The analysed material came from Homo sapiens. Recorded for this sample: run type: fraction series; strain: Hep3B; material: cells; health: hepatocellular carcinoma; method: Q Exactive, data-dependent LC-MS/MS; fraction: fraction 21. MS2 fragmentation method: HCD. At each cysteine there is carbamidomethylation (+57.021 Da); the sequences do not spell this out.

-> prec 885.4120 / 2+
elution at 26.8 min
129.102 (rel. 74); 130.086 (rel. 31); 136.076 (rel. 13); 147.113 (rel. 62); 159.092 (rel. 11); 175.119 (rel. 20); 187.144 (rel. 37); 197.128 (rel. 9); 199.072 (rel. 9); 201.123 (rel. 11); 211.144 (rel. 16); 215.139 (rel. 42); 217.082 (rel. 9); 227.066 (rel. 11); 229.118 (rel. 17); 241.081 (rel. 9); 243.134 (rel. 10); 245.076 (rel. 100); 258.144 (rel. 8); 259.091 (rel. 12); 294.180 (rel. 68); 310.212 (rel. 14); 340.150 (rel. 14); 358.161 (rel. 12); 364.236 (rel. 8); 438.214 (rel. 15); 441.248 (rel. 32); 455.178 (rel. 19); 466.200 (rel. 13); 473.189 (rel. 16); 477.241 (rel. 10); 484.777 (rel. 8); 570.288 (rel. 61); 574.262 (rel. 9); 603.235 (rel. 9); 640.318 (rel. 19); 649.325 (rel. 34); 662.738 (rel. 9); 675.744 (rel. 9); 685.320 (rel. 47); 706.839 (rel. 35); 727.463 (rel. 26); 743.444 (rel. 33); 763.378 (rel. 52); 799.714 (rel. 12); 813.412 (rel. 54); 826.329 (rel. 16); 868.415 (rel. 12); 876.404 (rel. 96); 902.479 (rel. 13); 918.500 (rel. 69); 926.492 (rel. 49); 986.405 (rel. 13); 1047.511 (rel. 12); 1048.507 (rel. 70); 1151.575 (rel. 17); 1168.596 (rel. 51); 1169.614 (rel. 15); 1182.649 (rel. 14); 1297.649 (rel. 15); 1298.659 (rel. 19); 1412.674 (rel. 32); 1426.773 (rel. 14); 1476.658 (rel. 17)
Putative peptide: EDLDENQLKDEFFK
Est. probability: 99%
Modified residues: none
Formula: C78H116N18O29
Precursor mass error: -3.5 ppm
Backbone bonds with an ion: 11 of 13
Source protein: Damage-control phosphatase ARMT1 (ARMT1, Q9H993)
Organism: Homo sapiens
Assigned peaks:
| m/z | ion |
|---|---|
| 129.10 | y1-H2O+ |
| 130.09 | y1-NH3+ |
| 147.11 | y1+ |
| 201.12 | internal-DL-CO |
| 217.08 | a2+ |
| 227.07 | b2-H2O+ |
| 229.12 | internal-DL |
| 245.08 | b2+ |
| 294.18 | y2+ |
| 340.15 | b3-H2O+ |
| 358.16 | b3+ |
| 441.25 | y3+ |
| 455.18 | b4-H2O+ |
| 473.19 | b4+ |
| 570.29 | y4+ |
| 640.32 | y10-H2O++ |
| 649.33 | y10++ |
| 685.32 | y5+ |
| 706.84 | y11++ |
| 763.38 | y12++ |
| 813.41 | y6+ |
| 826.33 | b7-H2O+ |
| 876.40 | precursor-H2O++ |
| 926.49 | y7+ |
| 1151.58 | y9-NH3+ |
| 1168.60 | y9+ |
| 1297.65 | y10+ |
| 1298.66 | y10+ isotope |
| 1412.67 | y11+ |
| 1476.66 | b12+ |